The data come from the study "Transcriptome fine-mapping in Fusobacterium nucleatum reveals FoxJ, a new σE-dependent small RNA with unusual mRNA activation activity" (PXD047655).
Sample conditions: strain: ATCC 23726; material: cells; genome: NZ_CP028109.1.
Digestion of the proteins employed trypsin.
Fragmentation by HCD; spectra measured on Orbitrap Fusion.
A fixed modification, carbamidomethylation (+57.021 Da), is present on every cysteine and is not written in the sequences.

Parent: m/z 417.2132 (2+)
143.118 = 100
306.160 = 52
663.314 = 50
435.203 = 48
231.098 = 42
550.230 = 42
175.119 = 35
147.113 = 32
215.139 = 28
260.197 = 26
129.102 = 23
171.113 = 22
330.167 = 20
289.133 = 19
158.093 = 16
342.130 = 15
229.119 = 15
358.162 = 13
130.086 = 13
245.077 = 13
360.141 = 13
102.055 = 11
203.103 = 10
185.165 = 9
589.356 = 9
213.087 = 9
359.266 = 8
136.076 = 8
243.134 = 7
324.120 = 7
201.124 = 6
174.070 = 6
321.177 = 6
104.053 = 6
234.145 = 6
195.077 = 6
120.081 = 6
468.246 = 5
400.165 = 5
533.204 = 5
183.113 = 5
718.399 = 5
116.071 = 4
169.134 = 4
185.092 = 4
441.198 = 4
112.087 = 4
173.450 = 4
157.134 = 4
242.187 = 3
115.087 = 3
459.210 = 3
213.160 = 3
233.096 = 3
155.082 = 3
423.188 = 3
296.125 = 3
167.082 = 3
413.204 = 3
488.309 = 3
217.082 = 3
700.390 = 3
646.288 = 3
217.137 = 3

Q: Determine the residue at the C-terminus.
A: Arginine, i.e. R.

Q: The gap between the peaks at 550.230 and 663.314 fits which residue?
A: The gap equals 113.084 and corresponds to leucine or isoleucine (L/I), which has a residue mass of 113.084.

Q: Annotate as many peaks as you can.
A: immonium E (102.055), immonium M (104.053), immonium R-NH3 (112.087), a2 (143.118), y1-NH3 (158.093), b2 (171.113), y1 (175.119), VI-CO internal (185.165), ID-CO internal (201.124), VI internal (213.160), DE-CO internal (217.082), ID internal (229.119), DE internal (245.077), y2-NH3 (289.133), y2 (306.160), IDE internal (358.162), y3 (435.203), y4-NH3 (533.204), y4 (550.230), y5-NH3 (646.288), y5 (663.314)

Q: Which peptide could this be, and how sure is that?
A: AVIDEMR (secure, 98%)